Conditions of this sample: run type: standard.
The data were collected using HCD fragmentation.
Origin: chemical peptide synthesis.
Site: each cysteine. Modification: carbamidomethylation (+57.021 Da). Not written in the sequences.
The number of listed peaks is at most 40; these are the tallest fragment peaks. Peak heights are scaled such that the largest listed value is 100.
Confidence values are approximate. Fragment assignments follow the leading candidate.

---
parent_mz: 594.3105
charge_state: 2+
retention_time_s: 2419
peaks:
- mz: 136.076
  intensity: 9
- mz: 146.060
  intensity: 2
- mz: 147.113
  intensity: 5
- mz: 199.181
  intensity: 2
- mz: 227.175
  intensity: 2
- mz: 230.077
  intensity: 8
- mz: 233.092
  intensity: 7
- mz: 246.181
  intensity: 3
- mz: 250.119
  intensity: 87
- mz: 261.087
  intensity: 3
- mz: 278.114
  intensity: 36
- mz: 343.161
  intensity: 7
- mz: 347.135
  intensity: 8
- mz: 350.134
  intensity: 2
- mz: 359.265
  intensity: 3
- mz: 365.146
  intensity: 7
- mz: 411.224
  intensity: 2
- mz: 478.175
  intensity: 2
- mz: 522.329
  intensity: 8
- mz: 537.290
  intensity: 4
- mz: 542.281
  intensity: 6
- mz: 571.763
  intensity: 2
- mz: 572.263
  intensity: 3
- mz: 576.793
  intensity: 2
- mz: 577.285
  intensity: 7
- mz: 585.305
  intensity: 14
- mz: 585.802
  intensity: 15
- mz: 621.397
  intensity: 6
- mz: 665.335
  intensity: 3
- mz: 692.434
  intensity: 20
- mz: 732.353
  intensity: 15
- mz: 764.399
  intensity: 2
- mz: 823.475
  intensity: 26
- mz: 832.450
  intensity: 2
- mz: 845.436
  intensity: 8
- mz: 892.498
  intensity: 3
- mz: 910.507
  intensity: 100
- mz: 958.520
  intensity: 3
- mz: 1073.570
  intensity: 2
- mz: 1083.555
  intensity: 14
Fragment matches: {"910.507": "y8", "250.119": "a2", "278.114": "b2", "823.475": "y7", "692.434": "y6", "585.802": "parent-NH3^2", "585.305": "parent-H2O^2", "136.076": "Imm-Y", "522.329": "y4", "347.135": "b3-H2O", "365.146": "b3", "621.397": "y5", "147.113": "y1", "537.290": "y9^2", "261.087": "b2-NH3", "246.181": "y2", "359.265": "y3", "892.498": "y8-H2O", "1073.570": "y9", "478.175": "b4-H2O"}
Best hit: NYSMAVYLVK, 0.99
Mods: none
Calculated mass: 1186.6056 Da
Mass error: +0.7 ppm
Matched intensity: 78%
Bond coverage: 9 of 9
Neutral mass: 1186.606 Da
Stretches of unproven order: none